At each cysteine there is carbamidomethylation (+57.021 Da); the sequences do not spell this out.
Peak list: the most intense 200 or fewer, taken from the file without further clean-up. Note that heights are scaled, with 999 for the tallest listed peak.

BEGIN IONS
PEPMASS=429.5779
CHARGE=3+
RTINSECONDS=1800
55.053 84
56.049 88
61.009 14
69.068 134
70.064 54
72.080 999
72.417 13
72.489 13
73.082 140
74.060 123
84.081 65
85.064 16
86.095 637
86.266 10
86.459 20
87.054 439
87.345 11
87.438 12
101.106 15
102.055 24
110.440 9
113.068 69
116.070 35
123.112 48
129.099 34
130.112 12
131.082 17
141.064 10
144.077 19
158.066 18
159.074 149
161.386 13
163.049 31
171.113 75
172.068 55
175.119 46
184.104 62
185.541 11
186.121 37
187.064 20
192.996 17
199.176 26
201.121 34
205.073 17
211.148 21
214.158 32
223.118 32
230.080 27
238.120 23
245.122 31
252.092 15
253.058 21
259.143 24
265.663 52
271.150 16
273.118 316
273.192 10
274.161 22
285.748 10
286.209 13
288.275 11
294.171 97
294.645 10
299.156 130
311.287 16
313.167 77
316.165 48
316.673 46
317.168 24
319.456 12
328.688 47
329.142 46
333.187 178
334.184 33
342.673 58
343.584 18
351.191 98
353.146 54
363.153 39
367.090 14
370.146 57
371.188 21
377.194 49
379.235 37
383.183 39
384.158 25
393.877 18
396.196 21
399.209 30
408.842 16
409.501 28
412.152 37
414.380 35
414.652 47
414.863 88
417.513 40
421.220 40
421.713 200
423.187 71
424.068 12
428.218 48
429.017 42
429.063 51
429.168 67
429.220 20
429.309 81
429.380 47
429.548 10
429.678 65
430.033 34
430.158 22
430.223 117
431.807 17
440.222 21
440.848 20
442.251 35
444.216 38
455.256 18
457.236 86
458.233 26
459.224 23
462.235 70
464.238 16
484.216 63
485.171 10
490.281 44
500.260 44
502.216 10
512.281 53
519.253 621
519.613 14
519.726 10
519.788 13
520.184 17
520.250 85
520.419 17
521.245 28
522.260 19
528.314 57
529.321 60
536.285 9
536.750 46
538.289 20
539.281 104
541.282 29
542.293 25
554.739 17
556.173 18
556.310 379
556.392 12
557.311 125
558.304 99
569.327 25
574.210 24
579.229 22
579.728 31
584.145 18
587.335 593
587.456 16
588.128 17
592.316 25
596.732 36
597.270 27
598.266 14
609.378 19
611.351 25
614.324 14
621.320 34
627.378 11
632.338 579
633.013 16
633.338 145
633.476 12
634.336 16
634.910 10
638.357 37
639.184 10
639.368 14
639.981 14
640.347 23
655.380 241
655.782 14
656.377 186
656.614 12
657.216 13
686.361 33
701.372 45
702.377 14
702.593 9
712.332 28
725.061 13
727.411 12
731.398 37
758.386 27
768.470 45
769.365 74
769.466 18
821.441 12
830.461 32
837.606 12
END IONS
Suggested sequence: KVDNVVIGEGTR
Certainty: 99%
Precursor error: +10.0 ppm
Share of listed intensity explained: 46%
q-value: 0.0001
From protein: Branched-chain-amino-acid aminotransferase (ilvE2, I3R1E3)
Species: Haloferax mediterranei
Observed mass: 1285.712 Da
Peak annotations: immonium V 72.080, immonium V+i 73.082, immonium T 74.060, immonium K-17 84.081, immonium L/I 86.095, immonium N 87.054, a1 101.106, immonium E 102.055, IG internal 171.113, y1 175.119, b2-17 211.148, DN internal 230.080, y2-17 259.143, y3-17 316.165, y6^2 316.673, y3 333.187, VDNV internal 428.218, b4-17 440.222, y4-18 444.216, b4 457.236, y4 462.235, y5 519.253, a5 528.314, b5-18 538.289, b5-17 539.281, b5 556.310, b5+i 557.311, y6-18 614.324, y6 632.338, y6+i 633.338, y6+2i 634.336, b6-17 638.357, b6 655.380, y7 731.398, b7 768.470, b7+i 769.466, y8 830.461

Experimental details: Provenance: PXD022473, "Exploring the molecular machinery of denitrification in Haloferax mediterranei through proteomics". The origin of the sample is Haloferax mediterranei ATCC 33500. Experimental condition: strain: R-4 (ATCC 33500); material: membrane fraction (detergent micelles); genotype: wild type; treatment: anaerobic with 50 mM nitrate (denitrifying); time: 6 days anaerobic incubation; medium: 20% salt water with 0.5% yeast extract; extract: Triton X-100 solubilised membrane proteins; method: reversed-phase peptide LC, positive ESI QTOF, Auto MS/MS. Cleaved with trypsin. The spectra were recorded with CID fragmentation.